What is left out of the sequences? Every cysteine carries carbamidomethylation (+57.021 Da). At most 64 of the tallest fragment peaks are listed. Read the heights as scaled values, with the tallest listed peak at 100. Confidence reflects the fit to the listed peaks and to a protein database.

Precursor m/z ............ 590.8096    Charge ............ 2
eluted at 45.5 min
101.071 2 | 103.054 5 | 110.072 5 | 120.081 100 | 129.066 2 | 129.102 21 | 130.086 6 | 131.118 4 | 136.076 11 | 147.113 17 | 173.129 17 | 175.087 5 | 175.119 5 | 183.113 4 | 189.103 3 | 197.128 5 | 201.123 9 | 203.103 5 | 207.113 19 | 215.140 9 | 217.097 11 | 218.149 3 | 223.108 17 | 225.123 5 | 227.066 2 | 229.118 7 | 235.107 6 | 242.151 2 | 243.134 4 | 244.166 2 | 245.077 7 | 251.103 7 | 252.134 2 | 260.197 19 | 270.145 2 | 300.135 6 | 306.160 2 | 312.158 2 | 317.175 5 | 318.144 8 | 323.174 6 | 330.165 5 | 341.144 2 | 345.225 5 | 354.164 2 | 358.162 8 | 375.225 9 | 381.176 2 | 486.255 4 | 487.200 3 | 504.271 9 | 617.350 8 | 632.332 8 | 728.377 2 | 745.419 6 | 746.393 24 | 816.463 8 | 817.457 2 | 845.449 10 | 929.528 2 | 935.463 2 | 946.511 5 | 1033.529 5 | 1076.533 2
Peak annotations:
120.081	imm. F
746.393	y6
129.102	y1-H2O
260.197	y2
207.113	a2
173.129	internal TV-CO
147.113	y1
217.097	b2-H2O
504.271	y4
201.123	internal TV
375.225	y3
215.140	internal EI-CO
318.144	b3-H2O
617.350	y5
358.162	internal IED
229.118	internal VE
245.077	internal ED
130.086	y1-NH3
235.107	b2
946.511	y8
225.123	internal EI-H2O
330.165	internal TVE
243.134	internal EI
486.255	y4-H2O
183.113	internal TV-H2O
728.377	y6-H2O
312.158	internal TVE-H2O
227.066	internal ED-H2O
First choice: FSTVEIEDLK - very high
Mass error: +2.0 ppm
Matched intensity: 68%
From protein: Uncharacterized protein (TPE_1528, S6A044)
Protein positions: 87-96
Measured neutral mass: 1179.605 Da

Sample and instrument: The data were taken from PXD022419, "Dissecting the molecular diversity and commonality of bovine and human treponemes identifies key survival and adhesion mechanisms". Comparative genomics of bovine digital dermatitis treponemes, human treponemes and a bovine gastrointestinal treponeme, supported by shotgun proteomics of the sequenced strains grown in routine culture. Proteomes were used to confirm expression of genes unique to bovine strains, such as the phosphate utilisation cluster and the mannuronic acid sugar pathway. Recorded for this sample: organism: Treponema pedis; material: cell pellet. Digested with trypsin. The peptides were measured on Q Exactive.